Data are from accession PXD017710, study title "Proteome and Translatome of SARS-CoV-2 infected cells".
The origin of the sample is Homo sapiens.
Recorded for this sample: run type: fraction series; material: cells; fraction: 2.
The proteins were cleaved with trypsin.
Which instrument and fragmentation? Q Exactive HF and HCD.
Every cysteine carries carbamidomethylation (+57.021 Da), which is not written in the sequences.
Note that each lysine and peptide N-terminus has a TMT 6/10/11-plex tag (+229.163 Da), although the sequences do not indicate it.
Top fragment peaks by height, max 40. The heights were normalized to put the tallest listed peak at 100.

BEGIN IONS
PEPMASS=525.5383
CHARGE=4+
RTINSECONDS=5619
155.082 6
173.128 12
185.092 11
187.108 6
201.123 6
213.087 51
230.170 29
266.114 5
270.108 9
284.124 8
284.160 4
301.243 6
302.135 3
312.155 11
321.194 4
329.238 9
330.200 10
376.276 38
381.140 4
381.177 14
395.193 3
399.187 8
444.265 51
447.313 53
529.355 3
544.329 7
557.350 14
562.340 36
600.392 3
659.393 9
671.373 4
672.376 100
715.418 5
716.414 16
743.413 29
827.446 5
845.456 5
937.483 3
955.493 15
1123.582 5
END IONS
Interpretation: VDIDAPDVSIEGPDAK [very high, 99%]
Theoretical neutral mass: 2098.1200 Da
Error: +2.0 ppm
Backbone bonds with an ion: 12 of 15
From protein: Neuroblast differentiation-associated protein AHNAK (AHNAK, Q09666)
Observed mass: 2098.124 Da
Marked peaks: 155.08 -> int. GP, 173.13 -> int. SI-CO, 185.09 -> int. PD-CO, 187.11 -> int. VS, 201.12 -> int. SI, 213.09 -> int. PD, 230.17 -> intact tag, 270.11 -> int. GPD, 284.12 -> int. DAP, 301.24 -> a1+, 302.14 -> int. DVS, 312.16 -> int. PDV, 321.19 -> y4-H2O++, 329.24 -> b1+, 330.20 -> y4++, 376.28 -> y1+, 399.19 -> int. PDVS, 444.27 -> b2+, 447.31 -> y2+, 529.36 -> a3+, 544.33 -> y3-H2O+, 557.35 -> b3+, 562.34 -> y3+, 659.39 -> y4+, 672.38 -> b4+, 715.42 -> a5+, 716.41 -> y5+, 743.41 -> b5+, 827.45 -> y6-H2O+, 845.46 -> y6+, 937.48 -> b7-H2O+, 955.49 -> b7+, 1123.58 -> b9-H2O+